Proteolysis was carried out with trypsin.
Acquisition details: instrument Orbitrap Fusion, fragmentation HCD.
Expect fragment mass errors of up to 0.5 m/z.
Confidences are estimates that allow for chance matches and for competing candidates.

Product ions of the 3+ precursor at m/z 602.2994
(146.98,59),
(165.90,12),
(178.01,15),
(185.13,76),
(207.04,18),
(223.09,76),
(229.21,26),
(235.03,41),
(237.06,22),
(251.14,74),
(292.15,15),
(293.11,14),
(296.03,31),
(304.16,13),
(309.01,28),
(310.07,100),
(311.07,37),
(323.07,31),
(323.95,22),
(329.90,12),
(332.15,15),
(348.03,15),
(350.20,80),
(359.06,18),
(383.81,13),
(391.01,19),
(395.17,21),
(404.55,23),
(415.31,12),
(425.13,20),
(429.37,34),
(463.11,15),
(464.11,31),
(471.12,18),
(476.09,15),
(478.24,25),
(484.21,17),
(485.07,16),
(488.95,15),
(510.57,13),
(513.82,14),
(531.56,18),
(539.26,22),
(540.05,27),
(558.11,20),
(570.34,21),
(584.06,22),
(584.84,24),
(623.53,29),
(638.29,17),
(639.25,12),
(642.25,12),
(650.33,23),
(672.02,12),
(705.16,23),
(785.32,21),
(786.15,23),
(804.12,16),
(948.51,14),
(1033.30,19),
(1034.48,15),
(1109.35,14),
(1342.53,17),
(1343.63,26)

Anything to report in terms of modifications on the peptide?
Yes, this peptide has carbamidomethylation on C7.

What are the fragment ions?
{"y2": 310.07, "b3": 350.20, "a2": 185.13, "y1": 146.98, "b7^2": 429.37, "y9^2": 623.53, "y4": 539.26, "y6": 785.32, "y3": 425.13, "y10": 1342.53, "y5": 638.29, "b3-H2O": 332.15, "b4": 463.11, "y2-H2O": 292.15, "y7": 948.51, "b8^2": 510.57, "y10^2": 672.02}

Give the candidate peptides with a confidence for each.
  LVHLPHC(+57.02)YFVNDYK (0.99)

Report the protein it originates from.
Probable UDP-N-acetylglucosamine--peptide N-acetylglucosaminyltransferase SEC (SEC, Q9M8Y0), residues 731 to 744; the same sequence is also encoded elsewhere (other genes: 3).